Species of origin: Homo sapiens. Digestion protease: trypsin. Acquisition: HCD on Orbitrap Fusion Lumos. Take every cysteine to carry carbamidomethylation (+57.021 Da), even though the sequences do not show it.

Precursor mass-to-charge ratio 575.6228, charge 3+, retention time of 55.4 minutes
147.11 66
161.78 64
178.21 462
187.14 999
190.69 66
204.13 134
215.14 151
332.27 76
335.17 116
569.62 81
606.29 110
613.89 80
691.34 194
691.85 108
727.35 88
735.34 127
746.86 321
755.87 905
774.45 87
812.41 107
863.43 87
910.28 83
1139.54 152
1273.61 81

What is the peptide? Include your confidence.
TIEK(+114.04)FEKEAAEMGK [confident]

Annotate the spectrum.
a2 = 187.14, y12++ = 755.87, y12-H2O++ = 746.86, y11++ = 691.34, y10 = 1139.54, b2 = 215.14, y2 = 204.13, y7 = 735.34, y3 = 335.17, y6 = 606.29, y13++ = 812.41, y8 = 863.43, precursor-H2O+++ = 569.62, y1 = 147.11

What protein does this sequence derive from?
Elongation factor 1-alpha 1 (EEF1A1, P68104), residues 38 to 51; the same sequence is also encoded elsewhere (other genes: 2).

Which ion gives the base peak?
The peak at m/z 187.14 belongs to a2, i.e. the first 2 residues (TI), charge 1+, minus CO.